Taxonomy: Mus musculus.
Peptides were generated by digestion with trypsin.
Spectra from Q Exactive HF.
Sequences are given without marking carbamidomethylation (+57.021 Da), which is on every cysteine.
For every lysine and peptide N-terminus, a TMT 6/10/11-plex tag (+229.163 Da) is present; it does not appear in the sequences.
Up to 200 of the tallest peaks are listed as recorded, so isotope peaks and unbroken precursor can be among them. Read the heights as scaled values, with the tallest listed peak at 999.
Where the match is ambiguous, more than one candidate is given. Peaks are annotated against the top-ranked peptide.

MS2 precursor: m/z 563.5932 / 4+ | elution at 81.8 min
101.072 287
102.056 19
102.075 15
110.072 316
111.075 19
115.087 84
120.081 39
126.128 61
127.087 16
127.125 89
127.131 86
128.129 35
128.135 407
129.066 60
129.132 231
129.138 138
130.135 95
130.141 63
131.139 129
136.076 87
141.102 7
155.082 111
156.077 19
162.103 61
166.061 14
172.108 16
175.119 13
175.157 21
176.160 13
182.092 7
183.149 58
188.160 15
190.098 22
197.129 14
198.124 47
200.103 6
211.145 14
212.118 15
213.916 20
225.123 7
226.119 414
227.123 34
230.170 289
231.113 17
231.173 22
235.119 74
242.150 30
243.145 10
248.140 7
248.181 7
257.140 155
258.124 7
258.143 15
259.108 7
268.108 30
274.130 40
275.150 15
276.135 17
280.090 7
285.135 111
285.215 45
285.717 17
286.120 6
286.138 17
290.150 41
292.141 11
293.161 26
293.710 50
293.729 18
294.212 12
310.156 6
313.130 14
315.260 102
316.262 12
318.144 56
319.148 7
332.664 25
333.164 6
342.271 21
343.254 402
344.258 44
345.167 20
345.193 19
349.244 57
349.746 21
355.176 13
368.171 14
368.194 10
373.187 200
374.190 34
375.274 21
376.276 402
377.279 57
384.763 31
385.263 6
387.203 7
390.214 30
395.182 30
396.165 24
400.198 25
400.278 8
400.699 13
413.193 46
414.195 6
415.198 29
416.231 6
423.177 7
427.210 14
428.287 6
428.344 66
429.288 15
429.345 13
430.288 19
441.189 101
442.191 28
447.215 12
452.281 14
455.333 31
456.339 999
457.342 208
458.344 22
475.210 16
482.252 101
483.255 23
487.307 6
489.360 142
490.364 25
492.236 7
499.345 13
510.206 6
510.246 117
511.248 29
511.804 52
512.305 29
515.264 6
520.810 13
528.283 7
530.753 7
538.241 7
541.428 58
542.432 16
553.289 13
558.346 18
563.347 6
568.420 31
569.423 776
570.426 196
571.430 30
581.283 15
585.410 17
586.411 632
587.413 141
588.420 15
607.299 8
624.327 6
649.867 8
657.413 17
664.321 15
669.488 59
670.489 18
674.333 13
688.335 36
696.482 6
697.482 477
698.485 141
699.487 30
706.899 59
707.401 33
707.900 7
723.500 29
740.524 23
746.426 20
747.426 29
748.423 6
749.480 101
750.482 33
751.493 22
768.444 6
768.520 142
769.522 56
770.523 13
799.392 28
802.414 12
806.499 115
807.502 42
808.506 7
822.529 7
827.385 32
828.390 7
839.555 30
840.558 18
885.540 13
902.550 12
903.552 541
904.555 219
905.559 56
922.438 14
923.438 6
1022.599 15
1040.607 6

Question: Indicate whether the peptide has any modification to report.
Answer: No, nothing to report.

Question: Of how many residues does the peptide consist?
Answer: Number of residues: 16.

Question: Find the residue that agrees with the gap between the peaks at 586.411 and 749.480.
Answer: The gap equals 163.069 and corresponds to tyrosine (Y), which has a residue mass of 163.063.

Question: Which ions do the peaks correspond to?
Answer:
- y1, 376.276
- y2, 489.360
- y3, 586.411
- y3 2+, 293.710
- y4, 749.480
- y5, 806.499
- y6, 903.552
- y6 2+, 452.281
- y7, 1040.607
- y7 2+, 520.810
- y10 2+, 706.899
- b1, 343.254
- b2, 456.339
- b3, 569.423
- b4, 697.482
- b5, 768.520
- b6, 839.555
- b6-NH3, 822.529
- a1, 315.260
- a2, 428.344
- a3, 541.428
- a4, 669.488
- a5, 740.524
- internal PG-CO, 127.087
- internal PG, 155.082
- internal QA-CO, 172.108
- internal PL-CO, 183.149
- internal PQ-CO, 198.124
- internal QA, 200.103
- internal PL, 211.145
- internal PQ, 226.119
- internal HP, 235.119
- internal LQ, 242.150
- internal QF-CO, 248.140
- internal FH-CO, 257.140
- internal QF, 276.135
- internal FH, 285.135
- internal HPG, 292.141
- internal PGY, 318.144
- internal QAAP, 368.194
- internal PQF, 373.187
- internal QFH, 413.193
- internal PGYP, 415.198
- internal PQFH, 510.246
- internal PGYPL, 528.283
- internal PQFHP, 607.299
- internal PQFHPG, 664.321
- Q immonium, 101.072
- H immonium, 110.072
- F immonium, 120.081
- Y immonium, 136.076
- tag ion, 230.170
- reporter, 126.128
- reporter, 127.125
- reporter, 127.131
- reporter, 128.129
- reporter, 128.135
- reporter, 129.132
- reporter, 129.138
- reporter, 130.135
- reporter, 130.141
- reporter, 131.139
- Q immonium 13C, 102.075
- H immonium 13C, 111.075
- internal PQ 13C, 227.123
- tag ion 13C, 231.173
- internal FH-CO 13C, 258.143
- y3 2+ 13C, 294.212
- a1 13C, 316.262
- internal PGY 13C, 319.148
- b1 13C, 344.258
- internal PQF 13C, 374.190
- y1 13C, 377.279
- internal QFH 13C, 414.195
- a2 13C, 429.345
- b2 13C, 457.342
- b2 13C2, 458.344
- y2 13C, 490.364
- internal PQFH 13C, 511.248
- a3 13C, 542.432
- b3 13C, 570.426
- b3 13C2, 571.430
- y3 13C, 587.413
- y3 13C2, 588.420
- a4 13C, 670.489
- b4 13C, 698.485
- b4 13C2, 699.487
- y10 2+ 13C, 707.401
- y10 2+ 13C2, 707.900
- y4 13C, 750.482
- b5 13C, 769.522
- b5 13C2, 770.523
- y5 13C, 807.502
- y5 13C2, 808.506
- b6 13C, 840.558
- y6 13C, 904.555
- y6 13C2, 905.559

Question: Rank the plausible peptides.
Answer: LLLQAAPQFHPGYPLK (99%)

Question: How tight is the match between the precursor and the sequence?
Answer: Calculated m/z 563.5896 implies an error of +6.3 ppm.

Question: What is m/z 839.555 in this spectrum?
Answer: Peak m/z 839.555 -> b6: the first 6 residues (LLLQAA), charge 1+.

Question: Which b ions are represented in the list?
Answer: b1, b2, b3, b4, b5 and b6.